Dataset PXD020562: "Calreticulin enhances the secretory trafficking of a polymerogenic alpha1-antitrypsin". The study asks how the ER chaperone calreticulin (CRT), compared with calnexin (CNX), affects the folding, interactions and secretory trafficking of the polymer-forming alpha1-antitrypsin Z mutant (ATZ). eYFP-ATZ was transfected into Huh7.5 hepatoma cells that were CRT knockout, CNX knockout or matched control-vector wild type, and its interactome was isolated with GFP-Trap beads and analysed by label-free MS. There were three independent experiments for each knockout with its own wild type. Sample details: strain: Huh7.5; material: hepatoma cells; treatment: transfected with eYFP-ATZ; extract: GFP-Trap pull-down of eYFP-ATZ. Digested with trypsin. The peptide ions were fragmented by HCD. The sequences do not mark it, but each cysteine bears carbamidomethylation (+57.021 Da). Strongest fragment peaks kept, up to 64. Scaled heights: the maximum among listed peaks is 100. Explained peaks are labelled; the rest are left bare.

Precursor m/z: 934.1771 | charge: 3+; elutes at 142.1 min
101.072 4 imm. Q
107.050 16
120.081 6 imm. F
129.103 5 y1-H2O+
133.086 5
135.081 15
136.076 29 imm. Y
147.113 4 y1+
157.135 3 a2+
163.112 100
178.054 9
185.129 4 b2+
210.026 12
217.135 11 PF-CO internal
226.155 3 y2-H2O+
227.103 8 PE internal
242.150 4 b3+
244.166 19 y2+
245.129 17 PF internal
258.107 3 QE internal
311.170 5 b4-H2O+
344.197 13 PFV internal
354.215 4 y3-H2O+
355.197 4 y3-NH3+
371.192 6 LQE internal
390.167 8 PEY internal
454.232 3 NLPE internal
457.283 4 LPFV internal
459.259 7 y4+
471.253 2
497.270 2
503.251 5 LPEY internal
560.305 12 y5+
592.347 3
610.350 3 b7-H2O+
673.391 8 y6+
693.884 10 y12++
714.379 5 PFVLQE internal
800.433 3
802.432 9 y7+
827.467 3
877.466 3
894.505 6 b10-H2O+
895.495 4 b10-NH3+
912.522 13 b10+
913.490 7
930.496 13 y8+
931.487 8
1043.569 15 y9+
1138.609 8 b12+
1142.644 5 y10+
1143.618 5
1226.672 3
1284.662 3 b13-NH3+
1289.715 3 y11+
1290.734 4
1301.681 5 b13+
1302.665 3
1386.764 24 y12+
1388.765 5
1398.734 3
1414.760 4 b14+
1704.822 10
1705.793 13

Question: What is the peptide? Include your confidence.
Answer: ALGSISVGNLPEYLPFVLQEITSQPK - 99%

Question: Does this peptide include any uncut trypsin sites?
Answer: No missed sites.

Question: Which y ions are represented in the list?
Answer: y1, y2, y4, y5, y6, y7, y8, y9, y10, y11 and y12.

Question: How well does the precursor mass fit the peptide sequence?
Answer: The calculated value is m/z 934.1759, and the resulting error is +1.3 ppm.

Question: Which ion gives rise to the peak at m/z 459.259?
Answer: m/z 459.259: y4+, the last 4 residues (SQPK), charge 1+.